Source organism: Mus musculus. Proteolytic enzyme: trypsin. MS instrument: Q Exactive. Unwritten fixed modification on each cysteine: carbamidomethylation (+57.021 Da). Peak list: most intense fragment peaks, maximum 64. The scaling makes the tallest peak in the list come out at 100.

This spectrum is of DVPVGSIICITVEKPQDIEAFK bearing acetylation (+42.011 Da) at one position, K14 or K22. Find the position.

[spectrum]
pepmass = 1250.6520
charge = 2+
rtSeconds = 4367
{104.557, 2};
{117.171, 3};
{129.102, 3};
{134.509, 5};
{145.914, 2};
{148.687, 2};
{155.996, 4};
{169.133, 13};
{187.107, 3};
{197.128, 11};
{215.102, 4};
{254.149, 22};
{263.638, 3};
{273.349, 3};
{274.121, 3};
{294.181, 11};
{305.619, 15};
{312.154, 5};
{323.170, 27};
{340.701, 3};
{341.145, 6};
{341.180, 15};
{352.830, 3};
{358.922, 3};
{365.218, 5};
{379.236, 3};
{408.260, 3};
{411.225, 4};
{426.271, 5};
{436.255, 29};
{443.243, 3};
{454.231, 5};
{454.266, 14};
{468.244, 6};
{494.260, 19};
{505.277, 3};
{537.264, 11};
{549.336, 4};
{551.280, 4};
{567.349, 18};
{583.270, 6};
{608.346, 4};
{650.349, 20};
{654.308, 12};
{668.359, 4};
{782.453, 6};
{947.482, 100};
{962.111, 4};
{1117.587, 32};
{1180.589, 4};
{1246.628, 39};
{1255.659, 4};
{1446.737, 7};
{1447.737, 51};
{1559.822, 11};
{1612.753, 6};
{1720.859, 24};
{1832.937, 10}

What is seen for y2+ at 294.181, y4+ at 494.260 and y8+ at 947.482 fits K14 and does not fit K22. K14 is the modified position, so the peptide reads DVPVGSIICITVEK(ac)PQDIEAFK.

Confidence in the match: almost certain, 99%
Peak identities:
- y8+, 947.482
- y10+, 1246.628
- y9+, 1117.587
- int PVG, 254.149
- b7-H2O+, 650.349
- y4+, 494.260
- int PVGSII, 567.349
- int PVGS, 341.180
- int PVGSI, 454.266
- int VP-CO, 169.133
- int PQDIEA, 654.308
- y13+, 1559.822
- b6-H2O+, 537.264
- y2+, 294.181
- int VP, 197.128
- y15+, 1832.937
- y12+, 1446.737
- int PQD, 341.145
- b5+, 468.244
- int PQDIE, 583.270
- int PQDI, 454.231
- y3+, 365.218
- b3+, 312.154
- b7+, 668.359
- b4+, 411.225
- b2+, 215.102
- a2+, 187.107
- int IC, 274.121
- y1-H2O+, 129.102